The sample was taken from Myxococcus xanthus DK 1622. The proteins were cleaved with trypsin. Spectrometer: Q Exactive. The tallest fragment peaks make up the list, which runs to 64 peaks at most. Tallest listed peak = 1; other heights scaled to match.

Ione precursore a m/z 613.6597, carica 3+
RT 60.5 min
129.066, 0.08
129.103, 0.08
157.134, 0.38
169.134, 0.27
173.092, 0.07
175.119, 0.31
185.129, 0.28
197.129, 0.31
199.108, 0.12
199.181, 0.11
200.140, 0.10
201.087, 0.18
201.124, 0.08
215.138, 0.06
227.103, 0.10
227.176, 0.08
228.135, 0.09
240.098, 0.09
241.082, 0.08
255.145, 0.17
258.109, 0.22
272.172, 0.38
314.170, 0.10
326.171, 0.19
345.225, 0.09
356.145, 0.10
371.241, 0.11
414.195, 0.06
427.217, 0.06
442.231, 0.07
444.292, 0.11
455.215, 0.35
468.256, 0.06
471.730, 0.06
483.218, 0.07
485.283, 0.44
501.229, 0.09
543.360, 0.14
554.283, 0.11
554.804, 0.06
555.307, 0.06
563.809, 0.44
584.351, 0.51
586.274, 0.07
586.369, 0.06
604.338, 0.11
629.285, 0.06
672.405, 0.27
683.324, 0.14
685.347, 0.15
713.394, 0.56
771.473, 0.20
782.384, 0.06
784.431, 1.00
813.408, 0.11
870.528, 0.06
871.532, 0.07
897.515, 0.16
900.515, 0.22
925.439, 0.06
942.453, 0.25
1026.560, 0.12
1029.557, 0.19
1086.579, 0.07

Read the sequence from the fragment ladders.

The neutral mass calculated from the precursor m/z 613.6597 and charge 3+ is 1837.957 Da.

y series | from C-terminus | start H2O + H+ (19.018):
y1 175.119: +156.101 = R
y2 272.172: +97.053 = P
y3 371.241: +99.069 = V
y4 485.283: +114.042 = N
y5 584.351: +99.068 = V
y6 713.394: +129.043 = E
y7 784.431: +71.037 = A
y8 897.515: +113.084 = L/I
y9 1026.560: +129.045 = E
Remainder from the last y ion to MH+: 812.40 = residues not identified by this step

b ions, from the N-terminus, starting at a proton (1.007):
b2 185.129: +184.122 = possibly A + L/I (order not shown)
b3 314.170: +129.041 = E
b4 442.231: +128.061 = Q
b(n) 685.347: +243.116 = possibly D + K, or G + W, or R + S (order not shown)
b(n) 813.408: +128.061 = Q
b(n) 942.453: +129.045 = E

Together the steps give <184.122>EQ<243.116>QELAEVNVPR, with each open stretch written as its mass. Mass does not tell L from I, so L stands for either.

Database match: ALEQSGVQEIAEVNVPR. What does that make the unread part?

AL weighs 184.121, for the gap of 184.122.
SGV weighs 243.122, for the gap of 243.116.
The peptide's calculated mass is 1837.953 Da.

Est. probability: 99%
Fragment matches:
* 157.134 = a2
* 169.134 = internal VP-CO
* 173.092 = internal AE-CO
* 175.119 = y1
* 185.129 = b2
* 197.129 = internal VP
* 200.140 = internal VQ-CO
* 201.087 = internal AE
* 228.135 = internal VQ
* 240.098 = internal EQ-H2O
* 255.145 = y2-NH3
* 258.109 = internal EQ
* 272.172 = y2
* 314.170 = b3
* 371.241 = y3
* 414.195 = internal GVQE
* 442.231 = b4
* 468.256 = y4-NH3
* 485.283 = y4
* 584.351 = y5
* 685.347 = b7
* 713.394 = y6
* 784.431 = y7
* 813.408 = b8
* 897.515 = y8
* 942.453 = b9
* 1026.560 = y9